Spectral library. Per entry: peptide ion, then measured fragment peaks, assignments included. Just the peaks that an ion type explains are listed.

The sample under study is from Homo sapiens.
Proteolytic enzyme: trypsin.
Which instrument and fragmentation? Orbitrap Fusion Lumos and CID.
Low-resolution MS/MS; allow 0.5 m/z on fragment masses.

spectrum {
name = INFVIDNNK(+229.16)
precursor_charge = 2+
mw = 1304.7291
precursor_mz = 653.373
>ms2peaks
375.20  37 = b3
376.20  89 = y1
377.26  18 = y1 isotope
457.21  16 = b4-17
472.34  23 = y2-18
473.34  33 = y2-17
474.20  50 = b4
490.30  39 = y2
491.25  14 = y2 isotope
539.84  29 = y7^2
587.39  46 = b5
604.38  33 = y3
644.68  52 = precursor-18^2
702.37  19 = b6
719.34  100 = y4
832.50  82 = y5
930.51  15 = b8
931.54  35 = y6
}
Estimated probability: 0.99

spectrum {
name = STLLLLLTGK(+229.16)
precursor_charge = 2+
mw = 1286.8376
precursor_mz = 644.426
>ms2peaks
376.25  23 = y1
433.17  100 = y2
434.04  13 = y2 isotope
510.13  3 = b5-18
528.27  6 = b5
529.23  1 = b5 isotope
534.33  31 = y3
535.35  3 = y3 isotope
623.44  11 = b6-18
635.39  15 = precursor-18^2
736.33  6 = b7-18
737.23  2 = b7-18 isotope
742.42  4 = y5-18
754.38  25 = b7
755.42  2 = b7 isotope
760.57  10 = y5
837.42  19 = b8-18
838.43  5 = b8-18 isotope
855.48  46 = b8
894.38  13 = b9-18
912.47  6 = b9
913.52  1 = b9 isotope
}
Estimated probability: 0.98

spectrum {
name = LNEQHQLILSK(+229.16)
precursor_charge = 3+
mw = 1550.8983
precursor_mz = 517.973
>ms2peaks
345.32  6 = y4^2
376.22  79 = y1
377.28  19 = y1 isotope
432.28  14 = b7^2
463.29  100 = y2
464.29  32 = y2 isotope
488.72  28 = b8^2
545.22  14 = b9^2
558.36  7 = y3-18
576.33  88 = y3
579.92  6 = b10-18^2
588.91  14 = b10^2
662.81  9 = y9^2
689.47  7 = y4
863.40  13 = b7
976.44  12 = b8
}
Estimated probability: 0.99

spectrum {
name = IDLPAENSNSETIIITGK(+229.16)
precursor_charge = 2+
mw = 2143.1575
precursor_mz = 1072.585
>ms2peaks
433.36  20 = y2
534.31  53 = y3
535.30  10 = y3 isotope
647.49  52 = y4
648.53  18 = y4 isotope
736.34  8 = b7-17
760.50  82 = y5
761.54  43 = y5 isotope
823.54  13 = b8-17
873.44  20 = y6
902.45  100 = y15^2
958.69  33 = y16^2
974.62  18 = y7
975.62  13 = y7 isotope
1041.36  17 = b10
1190.49  10 = y9
1384.58  16 = b13
1391.70  9 = y11
1480.71  9 = b14-17
1497.76  16 = b14
1498.62  15 = b14 isotope
1505.62  13 = y12
1610.61  8 = b15
1634.83  8 = y13
}
Estimated probability: 0.99